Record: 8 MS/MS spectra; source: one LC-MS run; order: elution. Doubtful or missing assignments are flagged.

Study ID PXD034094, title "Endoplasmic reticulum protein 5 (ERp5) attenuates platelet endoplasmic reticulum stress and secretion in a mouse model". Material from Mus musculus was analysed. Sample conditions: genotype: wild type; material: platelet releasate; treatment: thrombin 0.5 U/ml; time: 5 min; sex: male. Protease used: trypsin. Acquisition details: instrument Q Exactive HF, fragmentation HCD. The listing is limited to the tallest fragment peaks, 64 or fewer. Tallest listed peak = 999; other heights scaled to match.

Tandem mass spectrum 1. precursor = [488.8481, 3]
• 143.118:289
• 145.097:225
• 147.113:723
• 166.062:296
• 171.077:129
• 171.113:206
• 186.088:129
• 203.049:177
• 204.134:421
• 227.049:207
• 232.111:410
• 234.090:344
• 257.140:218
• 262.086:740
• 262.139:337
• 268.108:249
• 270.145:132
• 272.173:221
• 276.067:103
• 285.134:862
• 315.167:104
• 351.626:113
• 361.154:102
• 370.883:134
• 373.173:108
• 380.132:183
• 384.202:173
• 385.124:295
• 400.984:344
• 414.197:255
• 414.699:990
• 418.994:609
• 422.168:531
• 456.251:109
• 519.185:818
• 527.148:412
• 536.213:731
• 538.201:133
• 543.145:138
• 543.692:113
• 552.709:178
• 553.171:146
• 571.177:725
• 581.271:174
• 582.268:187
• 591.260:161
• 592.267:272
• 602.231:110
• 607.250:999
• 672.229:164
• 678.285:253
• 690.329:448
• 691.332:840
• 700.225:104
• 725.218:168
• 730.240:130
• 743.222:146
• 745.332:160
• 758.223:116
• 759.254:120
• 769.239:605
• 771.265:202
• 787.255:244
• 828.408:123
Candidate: TC(+57.02)VADESAANC(+57.02)DK, carrying an aluminium ion in place of three protons (+23.958 Da) at an undetermined site - 90%
Source protein: Albumin (Alb, P07724)
Species: Mus musculus
What each peak is:
• 143.118:289 = ?
• 145.097:225 = ?
• 147.113:723 = y1
• 166.062:296 = ?
• 171.077:129 = ?
• 171.113:206 = ?
• 186.088:129 = ?
• 203.049:177 = ?
• 204.134:421 = ?
• 227.049:207 = ?
• 232.111:410 = ?
• 234.090:344 = a2
• 257.140:218 = ?
• 262.086:740 = b2
• 262.139:337 = y2
• 268.108:249 = ?
• 270.145:132 = ?
• 272.173:221 = ?
• 276.067:103 = ?
• 285.134:862 = ?
• 315.167:104 = ?
• 351.626:113 = ?
• 361.154:102 = b3
• 370.883:134 = ?
• 373.173:108 = ?
• 380.132:183 = ?
• 384.202:173 = ?
• 385.124:295 = ?
• 400.984:344 = ?
• 414.197:255 = ?
• 414.699:990 = ?
• 418.994:609 = ?
• 422.168:531 = y3
• 456.251:109 = ?
• 519.185:818 = y4-NH3
• 527.148:412 = ?
• 536.213:731 = y4
• 538.201:133 = ?
• 543.145:138 = ?
• 543.692:113 = y10-H2O++
• 552.709:178 = ?
• 553.171:146 = b5-H2O
• 571.177:725 = b5
• 581.271:174 = ?
• 582.268:187 = ?
• 591.260:161 = ?
• 592.267:272 = ?
• 602.231:110 = y11++
• 607.250:999 = y5
• 672.229:164 = ?
• 678.285:253 = y6
• 690.329:448 = ?
• 691.332:840 = ?
• 700.225:104 = b6
• 725.218:168 = ?
• 730.240:130 = ?
• 743.222:146 = ?
• 745.332:160 = ?
• 758.223:116 = ?
• 759.254:120 = a7
• 769.239:605 = b7-H2O
• 771.265:202 = ?
• 787.255:244 = b7
• 828.408:123 = ?

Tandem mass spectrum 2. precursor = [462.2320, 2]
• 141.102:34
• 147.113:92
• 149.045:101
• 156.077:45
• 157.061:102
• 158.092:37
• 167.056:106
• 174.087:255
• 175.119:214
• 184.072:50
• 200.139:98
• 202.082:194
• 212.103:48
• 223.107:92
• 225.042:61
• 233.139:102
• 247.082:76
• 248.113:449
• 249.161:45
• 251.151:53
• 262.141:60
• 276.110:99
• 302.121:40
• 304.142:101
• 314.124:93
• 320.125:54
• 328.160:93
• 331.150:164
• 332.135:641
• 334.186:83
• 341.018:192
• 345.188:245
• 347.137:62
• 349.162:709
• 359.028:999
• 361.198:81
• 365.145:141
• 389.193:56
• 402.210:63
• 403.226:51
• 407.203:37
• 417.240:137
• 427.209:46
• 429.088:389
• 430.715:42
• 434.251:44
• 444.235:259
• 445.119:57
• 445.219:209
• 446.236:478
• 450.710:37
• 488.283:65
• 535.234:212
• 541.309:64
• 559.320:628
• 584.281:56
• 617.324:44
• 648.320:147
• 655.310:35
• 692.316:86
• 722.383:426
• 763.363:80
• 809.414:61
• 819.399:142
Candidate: NSYLTP(+15.99)GR - 75%
What each peak is:
• 141.102:34 = ?
• 147.113:92 = ?
• 149.045:101 = ?
• 156.077:45 = ?
• 157.061:102 = ?
• 158.092:37 = y1-NH3
• 167.056:106 = ?
• 174.087:255 = a2
• 175.119:214 = y1
• 184.072:50 = b2-H2O
• 200.139:98 = ?
• 202.082:194 = b2
• 212.103:48 = ?
• 223.107:92 = ?
• 225.042:61 = ?
• 233.139:102 = ?
• 247.082:76 = ?
• 248.113:449 = ?
• 249.161:45 = ?
• 251.151:53 = ?
• 262.141:60 = ?
• 276.110:99 = ?
• 302.121:40 = ?
• 304.142:101 = ?
• 314.124:93 = ?
• 320.125:54 = ?
• 328.160:93 = y3-NH3
• 331.150:164 = ?
• 332.135:641 = ?
• 334.186:83 = ?
• 341.018:192 = ?
• 345.188:245 = y3
• 347.137:62 = b3-H2O
• 349.162:709 = ?
• 359.028:999 = ?
• 361.198:81 = ?
• 365.145:141 = b3
• 389.193:56 = ?
• 402.210:63 = ?
• 403.226:51 = ?
• 407.203:37 = ?
• 417.240:137 = ?
• 427.209:46 = ?
• 429.088:389 = ?
• 430.715:42 = ?
• 434.251:44 = ?
• 444.235:259 = ?
• 445.119:57 = ?
• 445.219:209 = ?
• 446.236:478 = y4
• 450.710:37 = ?
• 488.283:65 = ?
• 535.234:212 = ?
• 541.309:64 = y5-H2O
• 559.320:628 = y5
• 584.281:56 = ?
• 617.324:44 = ?
• 648.320:147 = ?
• 655.310:35 = ?
• 692.316:86 = ?
• 722.383:426 = y6
• 763.363:80 = ?
• 809.414:61 = y7
• 819.399:142 = ?

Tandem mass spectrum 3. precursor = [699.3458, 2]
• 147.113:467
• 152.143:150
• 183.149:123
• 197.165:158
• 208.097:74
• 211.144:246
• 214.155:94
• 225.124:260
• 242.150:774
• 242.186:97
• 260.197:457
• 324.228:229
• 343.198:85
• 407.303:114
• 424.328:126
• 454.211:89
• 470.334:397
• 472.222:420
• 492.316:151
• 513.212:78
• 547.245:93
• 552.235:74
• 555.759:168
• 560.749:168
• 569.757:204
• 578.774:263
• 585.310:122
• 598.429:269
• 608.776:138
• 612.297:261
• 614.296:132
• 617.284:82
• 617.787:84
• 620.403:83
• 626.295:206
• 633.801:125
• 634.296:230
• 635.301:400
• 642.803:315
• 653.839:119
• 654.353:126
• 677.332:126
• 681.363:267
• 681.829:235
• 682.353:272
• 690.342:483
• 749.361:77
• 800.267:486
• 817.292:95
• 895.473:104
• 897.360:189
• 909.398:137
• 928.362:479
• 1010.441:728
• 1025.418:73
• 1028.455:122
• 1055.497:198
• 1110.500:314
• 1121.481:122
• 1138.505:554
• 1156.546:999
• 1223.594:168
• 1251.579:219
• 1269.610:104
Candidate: LQTC(+57.02)C(+57.02)DKPLLK plus a sodium ion in place of a proton (+21.982 Da), site not determined - 90%
Source protein: Albumin (Alb, P07724)
Species: Mus musculus
What each peak is:
• 147.113:467 = y1
• 152.143:150 = ?
• 183.149:123 = PL-CO internal
• 197.165:158 = ?
• 208.097:74 = ?
• 211.144:246 = PL internal
• 214.155:94 = a2
• 225.124:260 = b2-NH3
• 242.150:774 = b2
• 242.186:97 = y2-H2O
• 260.197:457 = y2
• 324.228:229 = PLL internal
• 343.198:85 = b3
• 407.303:114 = ?
• 424.328:126 = ?
• 454.211:89 = ?
• 470.334:397 = y4
• 472.222:420 = ?
• 492.316:151 = ?
• 513.212:78 = b8++
• 547.245:93 = ?
• 552.235:74 = ?
• 555.759:168 = ?
• 560.749:168 = b9-H2O++
• 569.757:204 = b9++
• 578.774:263 = y9++
• 585.310:122 = ?
• 598.429:269 = y5
• 608.776:138 = ?
• 612.297:261 = ?
• 614.296:132 = ?
• 617.284:82 = b10-H2O++
• 617.787:84 = b10-NH3++
• 620.403:83 = ?
• 626.295:206 = b10++
• 633.801:125 = y10-H2O++
• 634.296:230 = y10-NH3++
• 635.301:400 = ?
• 642.803:315 = y10++
• 653.839:119 = ?
• 654.353:126 = ?
• 677.332:126 = ?
• 681.363:267 = ?
• 681.829:235 = ?
• 682.353:272 = ?
• 690.342:483 = parent-H2O++
• 749.361:77 = ?
• 800.267:486 = b6
• 817.292:95 = ?
• 895.473:104 = y7
• 897.360:189 = ?
• 909.398:137 = ?
• 928.362:479 = b7
• 1010.441:728 = ?
• 1025.418:73 = b8
• 1028.455:122 = ?
• 1055.497:198 = y8
• 1110.500:314 = a9
• 1121.481:122 = b9-NH3
• 1138.505:554 = b9
• 1156.546:999 = y9
• 1223.594:168 = a10
• 1251.579:219 = b10
• 1269.610:104 = ?

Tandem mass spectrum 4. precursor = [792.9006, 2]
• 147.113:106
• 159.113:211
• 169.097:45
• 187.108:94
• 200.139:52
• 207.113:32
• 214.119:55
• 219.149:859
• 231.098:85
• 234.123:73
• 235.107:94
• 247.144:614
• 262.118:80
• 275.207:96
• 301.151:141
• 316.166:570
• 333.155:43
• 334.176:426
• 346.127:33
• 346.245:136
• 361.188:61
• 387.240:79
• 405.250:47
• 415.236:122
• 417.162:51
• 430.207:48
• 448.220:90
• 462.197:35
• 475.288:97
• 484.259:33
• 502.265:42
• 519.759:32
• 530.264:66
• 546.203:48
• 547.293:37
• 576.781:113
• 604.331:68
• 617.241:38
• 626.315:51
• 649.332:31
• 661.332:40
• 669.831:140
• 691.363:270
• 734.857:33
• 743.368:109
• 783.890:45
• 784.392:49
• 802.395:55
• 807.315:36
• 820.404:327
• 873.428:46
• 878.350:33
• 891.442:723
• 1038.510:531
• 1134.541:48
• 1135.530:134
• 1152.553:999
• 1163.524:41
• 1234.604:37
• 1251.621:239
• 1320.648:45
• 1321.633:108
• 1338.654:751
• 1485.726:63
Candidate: VFSVNFAESEEAKK - 99%
Molecular formula: C71H109N17O24
Cleavages seen: 13 of 13
What each peak is:
• 147.113:106 = y1
• 159.113:211 = SV-CO internal
• 169.097:45 = SV-H2O internal
• 187.108:94 = SV internal
• 200.139:52 = AK internal
• 207.113:32 = FS-CO internal
• 214.119:55 = VN internal
• 219.149:859 = a2
• 231.098:85 = ?
• 234.123:73 = NF-CO internal
• 235.107:94 = FS internal
• 247.144:614 = b2
• 262.118:80 = NF internal
• 275.207:96 = y2
• 301.151:141 = SVN internal
• 316.166:570 = b3-H2O
• 333.155:43 = NFA internal
• 334.176:426 = b3
• 346.127:33 = ESE internal
• 346.245:136 = y3
• 361.188:61 = VNF internal
• 387.240:79 = ?
• 405.250:47 = ?
• 415.236:122 = b4-H2O
• 417.162:51 = AESE internal
• 430.207:48 = ?
• 448.220:90 = FSVN internal
• 462.197:35 = NFAE internal
• 475.288:97 = y4
• 484.259:33 = ?
• 502.265:42 = ?
• 519.759:32 = y9++
• 530.264:66 = b5-NH3
• 546.203:48 = ?
• 547.293:37 = b5
• 576.781:113 = y10++
• 604.331:68 = y5
• 617.241:38 = ?
• 626.315:51 = y11++
• 649.332:31 = ?
• 661.332:40 = ?
• 669.831:140 = y12++
• 691.363:270 = y6
• 734.857:33 = y13-NH3++
• 743.368:109 = y13++
• 783.890:45 = parent-H2O++
• 784.392:49 = parent-NH3++
• 802.395:55 = y7-H2O
• 807.315:36 = ?
• 820.404:327 = y7
• 873.428:46 = y8-H2O
• 878.350:33 = ?
• 891.442:723 = y8
• 1038.510:531 = y9
• 1134.541:48 = y10-H2O
• 1135.530:134 = y10-NH3
• 1152.553:999 = y10
• 1163.524:41 = ?
• 1234.604:37 = y11-NH3
• 1251.621:239 = y11
• 1320.648:45 = y12-H2O
• 1321.633:108 = y12-NH3
• 1338.654:751 = y12
• 1485.726:63 = y13

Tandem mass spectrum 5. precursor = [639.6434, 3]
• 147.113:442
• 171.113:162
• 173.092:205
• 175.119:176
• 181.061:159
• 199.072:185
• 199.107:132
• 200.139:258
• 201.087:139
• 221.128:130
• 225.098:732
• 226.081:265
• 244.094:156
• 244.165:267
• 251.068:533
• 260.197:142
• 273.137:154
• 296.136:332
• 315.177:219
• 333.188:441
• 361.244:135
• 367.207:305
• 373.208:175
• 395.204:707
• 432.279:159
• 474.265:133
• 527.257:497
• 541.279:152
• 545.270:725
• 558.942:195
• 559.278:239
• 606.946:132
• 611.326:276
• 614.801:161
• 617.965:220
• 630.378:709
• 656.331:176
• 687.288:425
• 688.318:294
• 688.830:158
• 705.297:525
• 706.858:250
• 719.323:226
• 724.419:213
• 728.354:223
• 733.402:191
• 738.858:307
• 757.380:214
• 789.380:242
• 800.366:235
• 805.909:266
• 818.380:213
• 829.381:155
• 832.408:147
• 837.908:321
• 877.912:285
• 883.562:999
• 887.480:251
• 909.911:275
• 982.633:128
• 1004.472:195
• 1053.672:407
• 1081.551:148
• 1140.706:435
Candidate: NLKQEDFELLC(+57.02)PD(-18.01)GTR - 25%; or NLKQEDFELLC(+57.02)PDGT(-18.01)R - 5%
What each peak is (first sequence):
• 147.113:442 = ?
• 171.113:162 = ?
• 173.092:205 = ?
• 175.119:176 = y1
• 181.061:159 = ?
• 199.072:185 = ?
• 199.107:132 = ?
• 200.139:258 = a2
• 201.087:139 = ?
• 221.128:130 = ?
• 225.098:732 = ?
• 226.081:265 = ?
• 244.094:156 = ?
• 244.165:267 = ?
• 251.068:533 = ?
• 260.197:142 = ?
• 273.137:154 = ?
• 296.136:332 = ?
• 315.177:219 = y3-H2O
• 333.188:441 = y3
• 361.244:135 = ?
• 367.207:305 = ?
• 373.208:175 = ?
• 395.204:707 = ?
• 432.279:159 = ?
• 474.265:133 = ?
• 527.257:497 = y5
• 541.279:152 = ?
• 545.270:725 = ?
• 558.942:195 = ?
• 559.278:239 = b9++
• 606.946:132 = ?
• 611.326:276 = ?
• 614.801:161 = ?
• 617.965:220 = ?
• 630.378:709 = ?
• 656.331:176 = ?
• 687.288:425 = y6
• 688.318:294 = ?
• 688.830:158 = ?
• 705.297:525 = ?
• 706.858:250 = ?
• 719.323:226 = ?
• 724.419:213 = ?
• 728.354:223 = b6
• 733.402:191 = ?
• 738.858:307 = ?
• 757.380:214 = ?
• 789.380:242 = ?
• 800.366:235 = y7
• 805.909:266 = ?
• 818.380:213 = ?
• 829.381:155 = ?
• 832.408:147 = ?
• 837.908:321 = ?
• 877.912:285 = ?
• 883.562:999 = ?
• 887.480:251 = ?
• 909.911:275 = ?
• 982.633:128 = ?
• 1004.472:195 = b8
• 1053.672:407 = ?
• 1081.551:148 = ?
• 1140.706:435 = ?

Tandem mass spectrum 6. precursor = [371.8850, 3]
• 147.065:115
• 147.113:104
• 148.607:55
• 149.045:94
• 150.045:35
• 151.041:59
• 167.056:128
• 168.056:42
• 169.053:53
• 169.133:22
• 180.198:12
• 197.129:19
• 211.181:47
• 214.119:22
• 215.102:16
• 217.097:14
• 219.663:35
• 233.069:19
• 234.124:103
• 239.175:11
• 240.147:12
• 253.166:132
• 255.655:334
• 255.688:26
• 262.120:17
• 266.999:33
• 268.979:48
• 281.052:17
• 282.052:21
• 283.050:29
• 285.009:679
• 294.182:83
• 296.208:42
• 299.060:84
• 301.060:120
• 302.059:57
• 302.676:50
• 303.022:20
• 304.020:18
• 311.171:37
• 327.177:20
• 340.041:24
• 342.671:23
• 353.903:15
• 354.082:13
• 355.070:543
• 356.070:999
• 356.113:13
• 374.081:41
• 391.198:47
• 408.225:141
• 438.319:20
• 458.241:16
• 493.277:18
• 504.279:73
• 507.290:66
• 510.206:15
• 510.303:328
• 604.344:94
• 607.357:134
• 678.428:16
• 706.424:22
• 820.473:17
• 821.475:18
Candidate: (+26.02)-LRVDPVNFK - 75%
What each peak is:
• 147.065:115 = ?
• 147.113:104 = y1
• 148.607:55 = b2++
• 149.045:94 = ?
• 150.045:35 = ?
• 151.041:59 = ?
• 167.056:128 = ?
• 168.056:42 = ?
• 169.053:53 = ?
• 169.133:22 = ?
• 180.198:12 = ?
• 197.129:19 = ?
• 211.181:47 = ?
• 214.119:22 = ?
• 215.102:16 = ?
• 217.097:14 = ?
• 219.663:35 = ?
• 233.069:19 = ?
• 234.124:103 = ?
• 239.175:11 = ?
• 240.147:12 = ?
• 253.166:132 = ?
• 255.655:334 = b4++
• 255.688:26 = ?
• 262.120:17 = ?
• 266.999:33 = ?
• 268.979:48 = ?
• 281.052:17 = ?
• 282.052:21 = ?
• 283.050:29 = ?
• 285.009:679 = ?
• 294.182:83 = y2
• 296.208:42 = b2
• 299.060:84 = ?
• 301.060:120 = ?
• 302.059:57 = ?
• 302.676:50 = y5++
• 303.022:20 = ?
• 304.020:18 = ?
• 311.171:37 = PVN internal
• 327.177:20 = ?
• 340.041:24 = ?
• 342.671:23 = ?
• 353.903:15 = ?
• 354.082:13 = ?
• 355.070:543 = ?
• 356.070:999 = ?
• 356.113:13 = ?
• 374.081:41 = ?
• 391.198:47 = y3-NH3
• 408.225:141 = y3
• 438.319:20 = ?
• 458.241:16 = PVNF internal
• 493.277:18 = b4-NH3
• 504.279:73 = ?
• 507.290:66 = y4
• 510.206:15 = ?
• 510.303:328 = b4
• 604.344:94 = y5
• 607.357:134 = b5
• 678.428:16 = a6
• 706.424:22 = b6
• 820.473:17 = b7
• 821.475:18 = b7 iso1

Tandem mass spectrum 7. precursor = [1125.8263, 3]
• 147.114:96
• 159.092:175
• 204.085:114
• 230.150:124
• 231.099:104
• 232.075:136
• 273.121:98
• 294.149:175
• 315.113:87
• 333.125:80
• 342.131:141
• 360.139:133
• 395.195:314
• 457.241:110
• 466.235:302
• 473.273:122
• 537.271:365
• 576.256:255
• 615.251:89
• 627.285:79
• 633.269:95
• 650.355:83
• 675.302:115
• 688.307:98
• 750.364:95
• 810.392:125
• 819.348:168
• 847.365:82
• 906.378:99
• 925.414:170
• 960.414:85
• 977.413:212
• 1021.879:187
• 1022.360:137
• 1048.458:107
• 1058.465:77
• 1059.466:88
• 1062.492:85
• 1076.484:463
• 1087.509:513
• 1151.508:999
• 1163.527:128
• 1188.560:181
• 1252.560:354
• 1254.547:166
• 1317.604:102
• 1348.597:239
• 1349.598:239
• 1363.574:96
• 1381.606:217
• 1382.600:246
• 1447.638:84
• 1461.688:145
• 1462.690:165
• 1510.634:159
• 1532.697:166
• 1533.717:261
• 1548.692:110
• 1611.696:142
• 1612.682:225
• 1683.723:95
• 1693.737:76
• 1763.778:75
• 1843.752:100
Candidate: TKC(+57.02)DQWSAVSGGALAC(+57.02)ATEETPEDC(+57.02)IAATM(+15.99)K isolated at M+1 - 99%
Molecular formula: C137H220N38O53S4
Cleavages seen: 23 of 30
Source protein: Inhibitor of carbonic anhydrase (Inhca, Q9DBD0)
Species: Mus musculus
What each peak is:
• 147.114:96 = y1
• 159.092:175 = immonium W
• 204.085:114 = ?
• 230.150:124 = b2
• 231.099:104 = TE internal
• 232.075:136 = AC(+57.02) internal
• 273.121:98 = SGGA internal
• 294.149:175 = y2
• 315.113:87 = C(+57.02)AT-H2O internal
• 333.125:80 = C(+57.02)AT internal
• 342.131:141 = PED internal
• 360.139:133 = TEE internal
• 395.195:314 = y3
• 457.241:110 = ?
• 466.235:302 = y4
• 473.273:122 = y5-CH4SO
• 537.271:365 = y5
• 576.256:255 = y10++
• 615.251:89 = b5-H2O
• 627.285:79 = ?
• 633.269:95 = b5
• 650.355:83 = y6
• 675.302:115 = ?
• 688.307:98 = ?
• 750.364:95 = ?
• 810.392:125 = y7
• 819.348:168 = b6
• 847.365:82 = ?
• 906.378:99 = b7
• 925.414:170 = y8
• 960.414:85 = ?
• 977.413:212 = b8
• 1021.879:187 = ?
• 1022.360:137 = ?
• 1048.458:107 = ?
• 1058.465:77 = b9-H2O
• 1059.466:88 = b9-NH3
• 1062.492:85 = ?
• 1076.484:463 = b9
• 1087.509:513 = y10-CH4SO
• 1151.508:999 = y10
• 1163.527:128 = b10
• 1188.560:181 = y11-CH4SO
• 1252.560:354 = y11
• 1254.547:166 = ?
• 1317.604:102 = y12-CH4SO
• 1348.597:239 = b13
• 1349.598:239 = b13 iso1
• 1363.574:96 = y12-H2O
• 1381.606:217 = y12
• 1382.600:246 = y12 iso1
• 1447.638:84 = ?
• 1461.688:145 = b14
• 1462.690:165 = b14 iso1
• 1510.634:159 = y13
• 1532.697:166 = b15
• 1533.717:261 = ?
• 1548.692:110 = ?
• 1611.696:142 = y14
• 1612.682:225 = ?
• 1683.723:95 = ?
• 1693.737:76 = ?
• 1763.778:75 = b17
• 1843.752:100 = ?

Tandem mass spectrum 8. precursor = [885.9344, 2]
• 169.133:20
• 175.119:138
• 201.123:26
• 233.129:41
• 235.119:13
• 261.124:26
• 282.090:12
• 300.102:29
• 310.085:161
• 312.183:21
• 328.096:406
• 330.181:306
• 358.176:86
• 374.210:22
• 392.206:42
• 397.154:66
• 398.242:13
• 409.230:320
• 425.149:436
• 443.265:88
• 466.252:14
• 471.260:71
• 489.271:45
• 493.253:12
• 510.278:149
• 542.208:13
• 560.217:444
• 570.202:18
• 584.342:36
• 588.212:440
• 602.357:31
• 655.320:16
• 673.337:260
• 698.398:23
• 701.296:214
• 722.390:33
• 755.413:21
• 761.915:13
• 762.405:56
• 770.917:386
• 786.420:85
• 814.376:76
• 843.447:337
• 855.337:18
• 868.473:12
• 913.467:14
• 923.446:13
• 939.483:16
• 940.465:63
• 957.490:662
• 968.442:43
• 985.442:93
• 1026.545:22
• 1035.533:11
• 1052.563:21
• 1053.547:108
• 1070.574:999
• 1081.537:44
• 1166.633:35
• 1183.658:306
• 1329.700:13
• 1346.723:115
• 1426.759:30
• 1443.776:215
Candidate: C(+39.99)SPPYILNGIYTPHR - 75%
What each peak is:
• 169.133:20 = ?
• 175.119:138 = y1
• 201.123:26 = ?
• 233.129:41 = PY-CO internal
• 235.119:13 = PH internal
• 261.124:26 = PY internal
• 282.090:12 = ?
• 300.102:29 = a3
• 310.085:161 = b3-H2O
• 312.183:21 = ?
• 328.096:406 = b3
• 330.181:306 = ?
• 358.176:86 = PPY internal
• 374.210:22 = PYI internal
• 392.206:42 = y3-NH3
• 397.154:66 = a4
• 398.242:13 = ILNG internal
• 409.230:320 = y3
• 425.149:436 = b4
• 443.265:88 = ?
• 466.252:14 = ?
• 471.260:71 = PPYI internal
• 489.271:45 = ?
• 493.253:12 = y4-NH3
• 510.278:149 = y4
• 542.208:13 = ?
• 560.217:444 = a5
• 570.202:18 = b5-H2O
• 584.342:36 = PPYIL internal
• 588.212:440 = b5
• 602.357:31 = ?
• 655.320:16 = ?
• 673.337:260 = y5
• 698.398:23 = ?
• 701.296:214 = b6
• 722.390:33 = y12++
• 755.413:21 = ?
• 761.915:13 = y13-H2O++
• 762.405:56 = y13-NH3++
• 770.917:386 = y13++
• 786.420:85 = y6
• 814.376:76 = b7
• 843.447:337 = y7
• 855.337:18 = ?
• 868.473:12 = ?
• 913.467:14 = ?
• 923.446:13 = ?
• 939.483:16 = y8-H2O
• 940.465:63 = y8-NH3
• 957.490:662 = y8
• 968.442:43 = ?
• 985.442:93 = b9
• 1026.545:22 = ?
• 1035.533:11 = ?
• 1052.563:21 = y9-H2O
• 1053.547:108 = y9-NH3
• 1070.574:999 = y9
• 1081.537:44 = ?
• 1166.633:35 = y10-NH3
• 1183.658:306 = y10
• 1329.700:13 = y11-NH3
• 1346.723:115 = y11
• 1426.759:30 = y12-NH3
• 1443.776:215 = y12